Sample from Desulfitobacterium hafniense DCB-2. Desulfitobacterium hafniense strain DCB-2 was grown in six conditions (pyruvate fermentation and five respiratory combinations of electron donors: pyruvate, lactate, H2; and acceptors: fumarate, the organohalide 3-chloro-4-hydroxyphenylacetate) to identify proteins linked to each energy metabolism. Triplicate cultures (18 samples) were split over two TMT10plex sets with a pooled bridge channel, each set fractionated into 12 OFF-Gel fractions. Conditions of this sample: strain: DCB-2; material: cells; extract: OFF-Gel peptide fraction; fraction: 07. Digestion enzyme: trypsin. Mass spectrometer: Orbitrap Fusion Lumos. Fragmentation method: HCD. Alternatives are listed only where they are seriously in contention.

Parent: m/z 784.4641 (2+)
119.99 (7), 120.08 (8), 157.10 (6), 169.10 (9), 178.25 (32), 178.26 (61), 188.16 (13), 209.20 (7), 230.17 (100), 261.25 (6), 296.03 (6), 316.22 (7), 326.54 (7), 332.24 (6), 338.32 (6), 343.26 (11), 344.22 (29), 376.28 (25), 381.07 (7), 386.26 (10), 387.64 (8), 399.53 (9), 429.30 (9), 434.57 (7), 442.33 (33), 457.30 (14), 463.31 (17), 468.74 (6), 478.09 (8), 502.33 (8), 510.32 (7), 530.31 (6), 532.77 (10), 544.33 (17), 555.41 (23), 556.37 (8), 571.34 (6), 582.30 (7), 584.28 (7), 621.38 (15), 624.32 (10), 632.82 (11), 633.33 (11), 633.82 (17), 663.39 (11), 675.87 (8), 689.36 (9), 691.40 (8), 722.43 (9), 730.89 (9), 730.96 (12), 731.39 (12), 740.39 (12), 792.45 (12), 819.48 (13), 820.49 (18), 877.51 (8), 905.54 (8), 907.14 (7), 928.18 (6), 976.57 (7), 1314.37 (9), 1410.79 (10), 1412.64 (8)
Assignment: [+229.1629]-NISFTLAESK[+229.1629]
Confidence: confident, 99%
Mods: a TMT 6/10/11-plex tag on the N-terminus and a TMT 6/10/11-plex tag on K10
Calculated monoisotopic mass: 1566.9023 Da
Intensity explained: 33%
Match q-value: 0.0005
From protein: ABC transporter related (Dhaf_4732, B8FYX5)
Protein's organism: Desulfitobacterium hafniense
Order not shown by the fragments: none
Assigned peaks: imm F = 120.08, whole tag = 230.17, a1 = 316.22, b1 = 344.22, y1 = 376.28, a2 = 429.30, b2 = 457.30, y2 = 463.31, b3 = 544.33, y4 = 663.39, b4 = 691.40, b5 = 792.45, b6 = 905.54, b7 = 976.57